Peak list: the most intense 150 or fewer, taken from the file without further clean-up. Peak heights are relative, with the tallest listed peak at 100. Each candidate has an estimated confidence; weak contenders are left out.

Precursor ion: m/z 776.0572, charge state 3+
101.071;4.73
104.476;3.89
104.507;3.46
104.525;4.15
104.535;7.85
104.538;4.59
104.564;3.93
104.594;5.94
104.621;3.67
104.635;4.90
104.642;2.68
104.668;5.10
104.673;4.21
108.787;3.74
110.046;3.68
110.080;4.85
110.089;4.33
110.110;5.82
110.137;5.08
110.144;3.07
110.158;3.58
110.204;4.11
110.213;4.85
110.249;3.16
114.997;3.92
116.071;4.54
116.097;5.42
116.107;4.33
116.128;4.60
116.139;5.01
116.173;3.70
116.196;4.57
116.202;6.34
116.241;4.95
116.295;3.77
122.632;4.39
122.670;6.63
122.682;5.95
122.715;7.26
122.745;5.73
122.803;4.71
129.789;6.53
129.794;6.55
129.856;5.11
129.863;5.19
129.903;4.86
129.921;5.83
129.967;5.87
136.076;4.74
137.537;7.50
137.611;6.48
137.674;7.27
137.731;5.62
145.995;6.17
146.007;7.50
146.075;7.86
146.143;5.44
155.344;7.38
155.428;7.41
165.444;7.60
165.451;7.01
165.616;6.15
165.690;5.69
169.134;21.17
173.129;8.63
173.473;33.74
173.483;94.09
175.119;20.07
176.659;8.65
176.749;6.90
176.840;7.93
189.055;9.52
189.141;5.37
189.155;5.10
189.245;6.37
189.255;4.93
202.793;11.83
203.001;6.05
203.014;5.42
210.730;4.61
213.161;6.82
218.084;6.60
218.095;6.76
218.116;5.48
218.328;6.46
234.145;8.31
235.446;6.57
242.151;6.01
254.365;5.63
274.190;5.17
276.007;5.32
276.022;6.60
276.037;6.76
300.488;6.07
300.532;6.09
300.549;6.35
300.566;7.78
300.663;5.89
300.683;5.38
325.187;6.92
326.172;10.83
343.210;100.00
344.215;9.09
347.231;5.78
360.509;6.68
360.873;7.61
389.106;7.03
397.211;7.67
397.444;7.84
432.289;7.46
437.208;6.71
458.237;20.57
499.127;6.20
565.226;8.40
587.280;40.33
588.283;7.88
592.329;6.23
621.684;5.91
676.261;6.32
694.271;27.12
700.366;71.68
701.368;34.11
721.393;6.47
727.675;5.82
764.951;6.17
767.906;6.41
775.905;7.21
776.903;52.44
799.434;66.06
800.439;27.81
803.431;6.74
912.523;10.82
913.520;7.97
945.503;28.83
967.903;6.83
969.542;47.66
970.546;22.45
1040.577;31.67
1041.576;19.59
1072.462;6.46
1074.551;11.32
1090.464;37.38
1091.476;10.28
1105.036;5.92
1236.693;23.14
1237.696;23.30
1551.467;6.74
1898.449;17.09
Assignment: TDQGYEPLDAPVAGLVLEDPAR
Probability correct: 99%
Alternatives: -
Elemental formula: C102H160N26O36
Calculated monoisotopic mass: 2325.1489 Da
Precursor error: +0.4 ppm
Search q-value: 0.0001
Source protein: DNA-binding protein, putative (DVU_0682, Q72E96)
Residues: 103-124
Species: Nitratidesulfovibrio vulgaris
Ion assignments: 175.119 y1; 343.210 y3; 458.237 y4; 587.280 y5; 700.366 y6; 799.434 y7; 912.523 y8; 969.542 y9; 1040.577 y10; 1236.693 y12; 565.226 b5; 694.271 b6; 1090.464 b10; 676.261 b6-18; 1072.462 b10-18; 213.161 LV internal; 242.151 AGL internal; 325.187 PVAG internal; 326.172 PLD internal; 397.211 PLDA internal; 101.071 imm(Q); 136.076 imm(Y); 344.215 y3 iso1; 588.283 y5 iso1; 701.368 y6 iso1; 800.439 y7 iso1; 913.520 y8 iso1; 970.546 y9 iso1; 1041.576 y10 iso1; 1091.476 b10 iso1; 1237.696 y12 iso1

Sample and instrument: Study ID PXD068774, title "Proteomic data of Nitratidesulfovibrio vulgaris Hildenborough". Sample species: Nitratidesulfovibrio vulgaris str. Hildenborough. The study examines how the sulfonamide antibiotic sulfamethoxazole (SMX) affects the physiology and proteome of the sulfate-reducing bacterium Nitratidesulfovibrio vulgaris Hildenborough, which transforms SMX anaerobically. Triplicate cultures grown on hydrogen plus acetate with sulfate, with or without 100 µM SMX, and SMX cultures grown with lactate and sulfate were harvested in stationary phase for label-free shotgun proteomics. The sample: strain: Hildenborough DSM 644; material: whole cell pellet; treatment: no sulfamethoxazole; dose: 0 µM; medium: hydrogen, acetate, sulfate; time: day 31, late stationary phase; extract: tryptic digest of crude extract. Digestion of the proteins employed trypsin. Fragmentation: HCD; instrument: Orbitrap Fusion.